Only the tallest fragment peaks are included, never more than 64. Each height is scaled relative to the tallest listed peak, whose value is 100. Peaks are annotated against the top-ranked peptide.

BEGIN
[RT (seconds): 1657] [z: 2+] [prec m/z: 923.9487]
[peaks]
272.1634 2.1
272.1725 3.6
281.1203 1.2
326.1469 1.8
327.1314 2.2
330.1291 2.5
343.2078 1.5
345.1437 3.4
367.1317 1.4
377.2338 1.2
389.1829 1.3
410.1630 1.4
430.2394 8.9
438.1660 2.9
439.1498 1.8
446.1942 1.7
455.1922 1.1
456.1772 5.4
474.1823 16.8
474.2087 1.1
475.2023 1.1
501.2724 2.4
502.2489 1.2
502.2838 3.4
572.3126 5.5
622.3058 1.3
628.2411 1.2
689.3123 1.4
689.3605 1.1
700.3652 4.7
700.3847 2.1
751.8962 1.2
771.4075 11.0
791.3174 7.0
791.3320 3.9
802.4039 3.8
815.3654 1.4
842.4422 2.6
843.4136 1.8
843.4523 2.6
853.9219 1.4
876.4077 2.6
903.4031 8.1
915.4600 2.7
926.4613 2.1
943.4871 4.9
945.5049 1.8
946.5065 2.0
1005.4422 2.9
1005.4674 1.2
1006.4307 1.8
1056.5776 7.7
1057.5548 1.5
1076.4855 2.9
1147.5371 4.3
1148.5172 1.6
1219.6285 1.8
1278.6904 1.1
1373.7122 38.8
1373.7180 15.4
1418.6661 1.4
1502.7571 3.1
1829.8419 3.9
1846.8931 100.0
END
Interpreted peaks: y2 (272.1725); y3 (343.2078); y4 (430.2394); y5 (501.2724); y6 (572.3126); y7 (700.3652); y8 (771.4075); y9 (842.4422); y10 (943.4871); y11 (1056.5776); y12 (1219.6285); y14 (1373.7180); y15 (1502.7571); y15 2+ (751.8962); b4 (345.1437); b5 (474.1823); b8 (791.3174); b10 (1005.4422); b11 (1076.4855); b12 (1147.5371); y10-NH3 (926.4613); y17-NH3 2+ (843.4136); b4-H2O (327.1314); b5-H2O (456.1772); parent (1846.8931); internal-AQ(+0.98)E (330.1291); y9 M+1 (843.4523)
Matches:
1. GSAQ(+0.98)EPGYLTAAQAASAPR 90%
Mods: deamidation on Q4; Molecular formula: C78H123N23O29; Share of listed intensity explained: 67%; Bond coverage: 13 of 18; Neutral mass: 1845.883 Da; Stretches of unproven order: G1-Q4, P6-G7, P18-R19

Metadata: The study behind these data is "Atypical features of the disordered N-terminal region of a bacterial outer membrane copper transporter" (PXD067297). Taxon: Caulobacter vibrioides NA1000. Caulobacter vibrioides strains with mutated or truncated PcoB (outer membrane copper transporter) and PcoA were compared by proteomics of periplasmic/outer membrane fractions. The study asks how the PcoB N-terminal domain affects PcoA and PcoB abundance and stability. The sample: strain: NA1000; medium: PYE. The protease used was trypsin. MS used: timsTOF Pro.